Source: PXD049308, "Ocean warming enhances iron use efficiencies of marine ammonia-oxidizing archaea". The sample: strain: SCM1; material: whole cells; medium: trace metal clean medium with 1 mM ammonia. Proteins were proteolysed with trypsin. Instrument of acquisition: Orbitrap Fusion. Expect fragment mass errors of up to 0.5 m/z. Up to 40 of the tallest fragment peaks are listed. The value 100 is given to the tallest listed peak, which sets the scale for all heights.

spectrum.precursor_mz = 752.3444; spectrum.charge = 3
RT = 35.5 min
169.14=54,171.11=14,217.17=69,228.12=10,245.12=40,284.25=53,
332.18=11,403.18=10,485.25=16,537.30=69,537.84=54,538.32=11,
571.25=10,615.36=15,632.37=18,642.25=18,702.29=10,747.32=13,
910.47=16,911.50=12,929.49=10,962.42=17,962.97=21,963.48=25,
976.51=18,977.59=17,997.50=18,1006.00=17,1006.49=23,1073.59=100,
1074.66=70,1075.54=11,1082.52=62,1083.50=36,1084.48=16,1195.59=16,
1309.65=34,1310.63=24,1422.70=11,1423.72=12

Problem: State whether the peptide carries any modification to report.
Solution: None.

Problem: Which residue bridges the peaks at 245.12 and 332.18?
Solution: For a gap of 87.06, the match is serine (S), with residue mass 87.03.

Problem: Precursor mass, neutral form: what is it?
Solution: Applying (m/z − 1.00728) × 3 yields 2254.011 Da.

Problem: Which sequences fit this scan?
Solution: IMSPDGTMINIGDYDFSNHK
Conf.: firm
Alternatives: none

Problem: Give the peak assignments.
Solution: 284.25 (y2) | 485.25 (y4) | 632.37 (y5) | 747.32 (y6) | 910.47 (y7) | 1082.52 (y9) | 1195.59 (y10) | 1309.65 (y11) | 1422.70 (y12) | 962.42 (y17++) | 642.25 (y17+++) | 1006.00 (y18++) | 245.12 (b2) | 332.18 (b3) | 702.29 (b7) | 929.49 (b17++) | 615.36 (y5-NH3) | 228.12 (b2-NH3) | 217.17 (a2) | 1083.50 (y9 iso1) | 1310.63 (y11 iso1)

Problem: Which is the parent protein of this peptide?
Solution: Threonine--tRNA ligase (thrS, A9A2B1), residues 162 to 181.